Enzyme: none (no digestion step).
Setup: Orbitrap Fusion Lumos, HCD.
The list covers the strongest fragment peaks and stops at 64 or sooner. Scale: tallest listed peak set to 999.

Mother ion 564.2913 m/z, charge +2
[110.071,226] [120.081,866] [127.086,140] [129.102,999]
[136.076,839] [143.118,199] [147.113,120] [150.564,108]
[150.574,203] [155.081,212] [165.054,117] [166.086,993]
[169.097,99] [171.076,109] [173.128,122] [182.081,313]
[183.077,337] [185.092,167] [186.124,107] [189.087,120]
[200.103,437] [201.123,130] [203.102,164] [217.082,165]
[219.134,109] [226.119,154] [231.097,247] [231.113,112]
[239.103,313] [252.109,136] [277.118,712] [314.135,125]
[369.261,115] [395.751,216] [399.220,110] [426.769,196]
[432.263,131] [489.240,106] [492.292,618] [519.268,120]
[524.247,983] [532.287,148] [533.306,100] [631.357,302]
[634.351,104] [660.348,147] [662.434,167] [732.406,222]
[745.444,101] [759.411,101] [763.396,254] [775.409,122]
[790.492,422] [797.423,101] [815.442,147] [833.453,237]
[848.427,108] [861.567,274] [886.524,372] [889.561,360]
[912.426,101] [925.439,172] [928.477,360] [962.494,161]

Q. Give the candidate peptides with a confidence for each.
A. AQGKFVTTEF
Confidence: near certain
Could also be: none close

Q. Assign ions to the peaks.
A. {"y(1)": 166.09, "y(8)": 928.48, "b(2)": 200.10, "b(5)": 532.29, "b(6)": 631.36, "b(7)": 732.41, "b(8)": 833.45, "b(9)": 962.49, "y(2)-H2O": 277.12, "b(2)-NH3": 183.08, "b(8)-H2O": 815.44, "int(GKFV)": 432.26, "immonium F": 120.08}

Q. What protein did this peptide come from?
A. Glycine amidinotransferase, mitochondrial (GATM, P50440), residues 240 to 249.

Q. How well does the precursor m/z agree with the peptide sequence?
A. From the calculated m/z, 564.2902, an error of +1.9 ppm follows.